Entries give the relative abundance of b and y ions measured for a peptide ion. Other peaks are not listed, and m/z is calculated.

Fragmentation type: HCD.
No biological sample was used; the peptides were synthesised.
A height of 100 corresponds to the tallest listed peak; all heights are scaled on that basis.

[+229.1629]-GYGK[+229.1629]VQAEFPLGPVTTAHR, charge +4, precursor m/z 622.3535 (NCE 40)
175.119 17 y1
287.192 2 b1
312.178 3 y2
383.215 4 y3
391.219 3 y7 2+
419.730 2 y8 2+
432.771 16 b4 2+
450.255 2 b2
482.305 17 b5 2+
484.263 9 y4
546.334 31 b6 2+
581.853 30 b7 2+
585.310 26 y5
646.374 100 b8 2+
684.379 12 y6
719.908 37 b9 2+
768.435 4 b10 2+
781.432 17 y7
824.977 3 b11 2+
838.453 31 y8
853.488 4 b12 2+
864.534 1 b4
951.537 9 y9
1048.590 7 y10
1091.661 1 b6
1291.741 2 b8

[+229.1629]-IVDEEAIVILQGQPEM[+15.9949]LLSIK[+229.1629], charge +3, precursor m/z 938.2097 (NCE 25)
343.254 2 b1
376.276 47 y1
489.360 14 y2
576.392 35 y3
588.349 63 y8 2+
652.378 9 y9 2+
680.889 5 y10 2+
689.476 19 y4
744.918 7 y11 2+
801.460 7 y12 2+
802.560 9 y5
815.435 5 b5
886.472 30 b6
949.595 5 y6
999.556 42 b7
1078.638 5 y7
1098.624 65 b8
1175.691 100 y8
1211.708 49 b9
1303.749 7 y9
1324.792 21 b10
1360.771 37 y10
1452.851 12 b11
1488.829 14 y11
1509.873 5 b12
1601.913 5 y12
1637.931 21 b13

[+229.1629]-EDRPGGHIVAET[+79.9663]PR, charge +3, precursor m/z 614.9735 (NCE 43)
175.119 61 y1
272.172 100 y2
315.674 4 b3 2+
359.213 7 b1
421.222 5 b6 2+
474.240 15 b2
489.751 48 b7 2+
546.293 36 b8 2+
595.828 23 b9 2+
631.346 14 b10 2+
695.867 7 b11 2+
978.495 7 b7

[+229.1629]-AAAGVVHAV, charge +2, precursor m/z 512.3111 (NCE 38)
118.086 1 y1
189.123 3 y2
301.207 3 b1
326.182 30 y3
372.244 4 b2
418.253 44 b7 2+
425.251 3 y4
443.282 5 b3
453.772 12 b8 2+
500.303 25 b4
599.371 79 b5
698.440 100 b6

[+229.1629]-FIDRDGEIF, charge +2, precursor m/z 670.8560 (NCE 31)
166.086 15 y1
279.170 10 y2
377.239 17 b1
381.229 10 b4 2+
438.742 55 b5 2+
467.253 8 b6 2+
490.323 12 b2
531.775 100 b7 2+
588.317 35 b8 2+
605.350 46 b3
736.362 50 y6
851.389 9 y7
964.473 23 y8
1062.542 10 b7
1175.626 3 b8

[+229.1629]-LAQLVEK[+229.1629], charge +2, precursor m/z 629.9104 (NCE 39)
343.254 100 b1
376.276 76 y1
414.291 55 b2
505.318 60 y2
542.350 84 b3
604.387 58 y3
655.434 61 b4
717.471 38 y4
754.502 44 b5
845.529 32 y5
883.545 33 b6
916.567 73 y6

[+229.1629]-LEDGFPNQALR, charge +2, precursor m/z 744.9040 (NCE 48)
175.119 100 y1
288.203 11 y2
343.254 44 b1
359.240 11 y3
472.297 28 b2
487.299 8 y4
587.324 74 b3
601.342 5 y5
644.345 89 b4
698.394 17 y6
791.414 55 b5
845.463 3 y7
902.484 43 y8
1002.509 4 b7

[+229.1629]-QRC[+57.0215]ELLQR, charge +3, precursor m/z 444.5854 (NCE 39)
175.119 100 y1
257.669 17 b2 2+
303.178 32 y2
337.684 11 b3 2+
358.229 27 b1
402.205 88 b4 2+
416.262 49 y3
458.747 29 b5 2+
487.764 6 y7 2+
514.330 10 b2
515.289 9 b6 2+
529.346 41 y4
579.319 8 b7 2+
658.388 17 y5
803.403 8 b4
818.419 22 y6
916.487 6 b5

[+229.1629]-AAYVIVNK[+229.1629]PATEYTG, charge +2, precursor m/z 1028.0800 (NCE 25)
301.207 20 b1
372.244 29 b2
535.308 41 b3
634.376 61 b4
659.418 68 b8 2+
738.330 58 y7
743.463 30 b10 2+
747.460 51 b5
793.987 34 b11 2+
846.529 56 b6
858.508 98 b12 2+
940.040 100 b13 2+
960.572 17 b7
990.564 81 b14 2+
1095.588 17 y8
1209.631 33 y9
1308.700 30 y10
1317.829 50 b8
1421.784 27 y11
1520.852 12 y12
1683.916 6 y13
1754.953 5 y14

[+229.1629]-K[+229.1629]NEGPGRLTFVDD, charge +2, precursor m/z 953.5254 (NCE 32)
587.428 8 b1
599.359 9 b7 2+
655.901 2 b8 2+
701.471 4 b2
706.425 5 b9 2+
779.959 7 b10 2+
829.493 9 b11 2+
830.514 16 b3
887.007 100 b12 2+
1019.516 2 y9
1076.537 10 y10
1205.580 2 y11
1319.623 3 y12

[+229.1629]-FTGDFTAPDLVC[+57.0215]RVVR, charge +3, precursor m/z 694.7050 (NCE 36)
175.119 56 y1
265.182 3 y4 2+
274.187 4 y2
345.197 2 y5 2+
373.256 6 y3
377.239 17 b1
394.732 3 y6 2+
451.274 100 y7 2+
478.286 8 b2
508.787 1 y8 2+
535.308 7 b3
557.313 18 y9 2+
592.832 8 y10 2+
643.356 3 y11 2+
650.335 81 b4
689.388 11 y5
716.890 44 y12 2+
774.404 2 y13 2+
788.456 2 y6
797.403 29 b5
802.914 6 y14 2+
853.438 14 y15 2+
855.430 11 b13 2+
898.451 25 b6
901.540 7 y7
904.964 7 b14 2+
954.498 13 b15 2+
969.488 23 b7
1016.567 2 y8
1113.620 7 y9
1181.568 21 b9
1184.657 2 y10

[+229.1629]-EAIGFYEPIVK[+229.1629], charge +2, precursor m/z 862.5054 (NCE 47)
359.213 100 b1
376.276 37 y1
430.250 78 b2
475.344 22 y2
543.334 21 b3
588.428 3 y3
600.355 38 b4
685.481 13 y4
747.424 17 b5
910.487 5 b6
1039.530 3 b7

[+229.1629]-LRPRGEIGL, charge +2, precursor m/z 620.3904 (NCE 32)
132.102 3 y1
189.123 9 y2
302.207 4 y3
343.254 9 b1
376.758 47 b4 2+
405.269 9 b5 2+
449.267 5 y8 2+
469.790 100 b6 2+
499.355 26 b2
526.332 22 b7 2+
554.843 34 b8 2+
741.425 40 y7
897.526 4 y8